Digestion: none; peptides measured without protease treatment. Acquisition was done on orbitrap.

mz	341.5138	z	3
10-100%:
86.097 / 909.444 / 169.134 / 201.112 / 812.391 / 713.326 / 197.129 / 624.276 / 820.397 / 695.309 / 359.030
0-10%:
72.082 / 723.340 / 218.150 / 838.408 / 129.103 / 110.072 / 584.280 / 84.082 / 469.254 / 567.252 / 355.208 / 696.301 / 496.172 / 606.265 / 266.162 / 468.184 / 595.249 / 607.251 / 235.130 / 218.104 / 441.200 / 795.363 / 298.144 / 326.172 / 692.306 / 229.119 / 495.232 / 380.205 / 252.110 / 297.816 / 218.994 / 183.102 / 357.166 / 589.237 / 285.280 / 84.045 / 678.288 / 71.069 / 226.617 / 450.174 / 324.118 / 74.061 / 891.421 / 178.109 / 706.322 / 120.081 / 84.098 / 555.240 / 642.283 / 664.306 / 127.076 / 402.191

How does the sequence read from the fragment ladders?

Precursor neutral mass is 1021.520 Da (m/z 341.5138, charge state 3+).

y series read C-terminus first; origin at water plus a proton (19.018):
y2 218.150: +199.132 = a gap (could be A + K, in either order)
y3 355.208: +137.058 = H
y4 469.254: +114.046 = N
y5 584.280: +115.026 = D
y6 713.326: +129.046 = E
y7 812.391: +99.065 = V
y8 909.444: +97.053 = P
Last y -> MH+ (whole peptide): 113.08 = L/I

Together the steps give LPVEDNH<199.132>, with each open stretch written as its mass. Mass does not tell L from I, so L stands for either.

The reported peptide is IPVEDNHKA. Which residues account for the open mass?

KA weighs 199.132, for the gap of 199.132.
Its calculated mass is 1021.519 Da, and the precursor gives 1021.520.

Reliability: 99%
What each peak is:
72.082: immonium V
84.045: immonium E-H2O
84.082: immonium K-NH3
86.097: immonium L/I
110.072: immonium H
169.134: PV-CO internal
178.109: y_3 2+
197.129: PV internal
218.150: y_2
226.617: y_4-NH3 2+
229.119: VE internal
235.130: y_4 2+
252.110: NH internal
266.162: HK internal
326.172: PVE internal
355.208: y_3
357.166: y_6 2+
380.205: NHK internal
441.200: PVED internal
469.254: y_4
495.232: DNHK internal
555.240: PVEDN internal
567.252: y_5-NH3
584.280: y_5
692.306: PVEDNH internal
695.309: y_6-H2O
696.301: y_6-NH3
713.326: y_6
795.363: y_7-NH3
812.391: y_7
909.444: y_8